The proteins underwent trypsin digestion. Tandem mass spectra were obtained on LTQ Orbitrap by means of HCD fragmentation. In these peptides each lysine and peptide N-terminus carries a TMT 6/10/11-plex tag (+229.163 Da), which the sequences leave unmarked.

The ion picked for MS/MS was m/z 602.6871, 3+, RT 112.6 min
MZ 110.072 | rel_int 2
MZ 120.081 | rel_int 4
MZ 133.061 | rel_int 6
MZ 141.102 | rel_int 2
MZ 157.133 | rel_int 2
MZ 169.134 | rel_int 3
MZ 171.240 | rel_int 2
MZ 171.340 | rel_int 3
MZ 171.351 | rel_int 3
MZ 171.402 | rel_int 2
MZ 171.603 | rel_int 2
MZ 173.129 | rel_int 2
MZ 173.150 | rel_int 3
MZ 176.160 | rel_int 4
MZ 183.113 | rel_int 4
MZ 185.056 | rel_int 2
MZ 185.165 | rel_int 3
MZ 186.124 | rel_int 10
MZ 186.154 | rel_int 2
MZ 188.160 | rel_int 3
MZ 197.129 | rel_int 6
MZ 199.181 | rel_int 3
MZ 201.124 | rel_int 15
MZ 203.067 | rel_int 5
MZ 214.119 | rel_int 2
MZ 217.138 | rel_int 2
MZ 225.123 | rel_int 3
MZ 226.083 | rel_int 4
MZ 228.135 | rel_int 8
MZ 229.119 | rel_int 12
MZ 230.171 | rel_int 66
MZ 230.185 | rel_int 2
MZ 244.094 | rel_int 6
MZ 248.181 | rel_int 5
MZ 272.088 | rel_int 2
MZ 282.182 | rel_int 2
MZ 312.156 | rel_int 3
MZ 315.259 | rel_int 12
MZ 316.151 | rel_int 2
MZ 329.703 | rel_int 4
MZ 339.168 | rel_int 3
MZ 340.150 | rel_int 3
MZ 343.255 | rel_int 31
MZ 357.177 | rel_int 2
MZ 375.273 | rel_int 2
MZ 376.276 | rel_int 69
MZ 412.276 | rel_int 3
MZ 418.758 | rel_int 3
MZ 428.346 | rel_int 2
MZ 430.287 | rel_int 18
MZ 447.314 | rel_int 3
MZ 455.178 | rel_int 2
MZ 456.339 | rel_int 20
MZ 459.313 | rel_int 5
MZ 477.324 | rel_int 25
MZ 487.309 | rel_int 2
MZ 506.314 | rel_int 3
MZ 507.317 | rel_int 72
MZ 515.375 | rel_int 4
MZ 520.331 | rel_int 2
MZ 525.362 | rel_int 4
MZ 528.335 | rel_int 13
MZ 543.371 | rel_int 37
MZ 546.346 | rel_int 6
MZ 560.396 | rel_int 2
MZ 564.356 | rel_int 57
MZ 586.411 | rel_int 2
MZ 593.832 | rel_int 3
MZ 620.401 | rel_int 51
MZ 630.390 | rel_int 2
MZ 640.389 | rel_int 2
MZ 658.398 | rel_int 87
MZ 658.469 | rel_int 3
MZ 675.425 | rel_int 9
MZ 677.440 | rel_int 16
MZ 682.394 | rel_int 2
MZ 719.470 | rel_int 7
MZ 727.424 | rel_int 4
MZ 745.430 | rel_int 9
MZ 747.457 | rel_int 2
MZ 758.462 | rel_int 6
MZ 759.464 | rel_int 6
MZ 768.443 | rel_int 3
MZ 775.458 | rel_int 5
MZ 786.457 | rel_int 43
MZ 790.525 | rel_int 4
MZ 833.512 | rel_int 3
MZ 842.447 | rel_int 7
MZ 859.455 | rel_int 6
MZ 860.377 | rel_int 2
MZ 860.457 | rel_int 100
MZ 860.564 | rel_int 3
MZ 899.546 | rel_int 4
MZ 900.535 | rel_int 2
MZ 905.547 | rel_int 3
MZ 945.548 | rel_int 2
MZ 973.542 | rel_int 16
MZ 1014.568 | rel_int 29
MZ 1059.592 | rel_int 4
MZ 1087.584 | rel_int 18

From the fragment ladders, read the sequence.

The precursor, m/z 602.6871 with charge state 3+, has neutral mass 1805.039 Da.

y ladder, read from the C-terminal end, beginning with water plus a proton (19.018):
y1 376.276: +357.258 = K(+229.16)
y2 507.317: +131.041 = M
y3 620.401: +113.084 = L/I
y4 719.470: +99.069 = V
y5 833.512: +114.042 = N
MH+ minus the last y ion: 972.53 = residues left unassigned

b-ion ladder, read starting at the N-terminus, from a single proton (1.007):
b1 343.255: +342.248 = L/I with the terminal +229.16
b2 456.339: +113.084 = L/I
b3 543.371: +87.032 = S
b4 658.398: +115.027 = D
b5 745.430: +87.032 = S
b6 860.457: +115.027 = D
b7 973.542: +113.085 = L/I
b8 1087.584: +114.042 = N

Record: peptide LLSDSDLNVLMK, matched; mass 1805.037 Da, calculated. Note that the steps do not separate L from I.

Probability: 99%
Matched peaks:
| m/z | ion |
|---|---|
| 860.457 | b_6 |
| 658.398 | b_4 |
| 507.317 | y_2 |
| 376.276 | y_1 |
| 230.171 | tag ion |
| 620.401 | y_3 |
| 543.371 | b_3 |
| 343.255 | b_1 |
| 456.339 | b_2 |
| 1087.584 | b_8 |
| 973.542 | b_7 |
| 201.124 | LS internal |
| 229.119 | DL internal |
| 315.259 | a_1 |
| 186.124 | NV-CO internal |
| 745.430 | b_5 |
| 228.135 | LN internal |
| 719.470 | y_4 |
| 842.447 | b_6-H2O |
| 203.067 | SD internal |
| 525.362 | b_3-H2O |
| 1059.592 | a_8 |
| 183.113 | LS-H2O internal |
| 515.375 | a_3 |
| 727.424 | b_5-H2O |
| 833.512 | y_5 |
| 945.548 | a_7 |
| 214.119 | NV internal |
| 640.389 | b_4-H2O |
| 428.346 | a_2 |
| 316.151 | LSD internal |
| 185.056 | SD-H2O internal |
| 173.129 | LS-CO internal |
Probable co-eluting peptide: ISLDQIDLLSTK, charge 3, m/z 602.03; its peaks: b_2 430.287, y_2 477.324, y_3 564.356, y_4 677.440, b_5 786.457, y_5 790.525, b_6 899.546, y_6 905.547, b_7 1014.568